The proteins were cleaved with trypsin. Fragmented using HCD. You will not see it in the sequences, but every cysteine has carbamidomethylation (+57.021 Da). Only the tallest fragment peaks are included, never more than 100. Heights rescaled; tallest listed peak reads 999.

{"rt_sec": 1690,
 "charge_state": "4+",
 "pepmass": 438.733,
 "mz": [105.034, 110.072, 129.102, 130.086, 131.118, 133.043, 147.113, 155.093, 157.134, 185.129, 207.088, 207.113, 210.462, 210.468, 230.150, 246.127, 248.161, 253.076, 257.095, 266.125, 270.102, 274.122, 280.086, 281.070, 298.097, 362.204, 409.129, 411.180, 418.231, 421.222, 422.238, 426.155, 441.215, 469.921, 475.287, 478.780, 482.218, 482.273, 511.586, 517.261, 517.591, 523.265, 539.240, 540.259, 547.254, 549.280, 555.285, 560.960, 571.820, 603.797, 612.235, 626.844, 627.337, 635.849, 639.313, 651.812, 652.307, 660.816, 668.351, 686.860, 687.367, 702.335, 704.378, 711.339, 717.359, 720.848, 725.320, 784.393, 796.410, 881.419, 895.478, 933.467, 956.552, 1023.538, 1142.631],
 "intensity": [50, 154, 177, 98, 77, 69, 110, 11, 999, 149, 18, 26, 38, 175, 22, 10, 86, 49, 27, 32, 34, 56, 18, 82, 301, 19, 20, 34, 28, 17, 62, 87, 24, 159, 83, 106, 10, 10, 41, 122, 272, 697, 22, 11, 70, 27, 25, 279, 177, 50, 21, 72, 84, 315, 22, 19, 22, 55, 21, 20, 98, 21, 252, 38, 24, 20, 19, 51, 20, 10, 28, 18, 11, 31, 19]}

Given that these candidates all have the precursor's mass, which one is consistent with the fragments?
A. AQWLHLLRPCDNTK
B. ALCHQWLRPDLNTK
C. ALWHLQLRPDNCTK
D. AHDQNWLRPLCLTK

(B)
Matched b and y fragment ions: 5 for A, 19 for B, 6 for C and 3 for D.

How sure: almost certain
Peak assignments: {"157.134": "a2", "523.265": "y12³⁺", "635.849": "y10²⁺", "298.097": "internal CH", "560.960": "y13³⁺", "704.378": "y11²⁺", "129.102": "y1-H2O", "571.820": "y9²⁺", "469.921": "y11³⁺", "110.072": "immonium H", "185.129": "b2", "147.113": "y1", "478.780": "y8²⁺", "130.086": "y1-NH3", "687.367": "y6", "426.155": "internal CHQ", "248.161": "y2", "627.337": "y10-NH3²⁺", "475.287": "y4", "626.844": "y10-H2O²⁺", "133.043": "immonium C(cam)", "422.238": "y7²⁺", "274.122": "internal LC", "784.393": "y12²⁺", "411.180": "internal LCH", "270.102": "internal CH-CO", "266.125": "internal HQ", "230.150": "y2-H2O", "539.240": "internal LCHQ", "639.313": "b10²⁺", "612.235": "internal CHQW", "1142.631": "y9", "362.204": "y3", "956.552": "y8", "482.273": "internal LRPD", "246.127": "internal LC-CO", "482.218": "b4"}